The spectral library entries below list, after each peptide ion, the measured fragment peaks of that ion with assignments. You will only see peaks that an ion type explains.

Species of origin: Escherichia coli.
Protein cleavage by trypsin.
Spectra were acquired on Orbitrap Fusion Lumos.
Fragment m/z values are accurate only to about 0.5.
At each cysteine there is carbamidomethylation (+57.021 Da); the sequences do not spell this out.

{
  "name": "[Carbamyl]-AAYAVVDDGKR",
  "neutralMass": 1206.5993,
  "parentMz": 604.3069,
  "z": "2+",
  "productMz": [115.1,136.1,157.1,158.1,169.1,175.1,186.1,303.2,321.2,343.2,349.1,350.1,360.2,361.1,420.2,458.2,475.2,476.2,573.2,590.2,689.3,690.3,788.4,789.3,859.4,860.4,1022.4],
  "height": [356,999,73,136,76,581,524,97,155,66,469,74,604,130,226,88,402,120,93,230,543,177,473,186,602,212,194],
  "annotation": ["b1","immonium Y","y1-H2O","a2 or y1-NH3","b2-NH3","y1","b2","y2","a3","y3-NH3","b3","b3 13C","y3","y3 13C","b4","y4-NH3","y4","y4 13C","y5-NH3","y5","y6","y6 13C","y7","y7 13C","y8","y8 13C","y9"]
}
How sure: very likely, 90%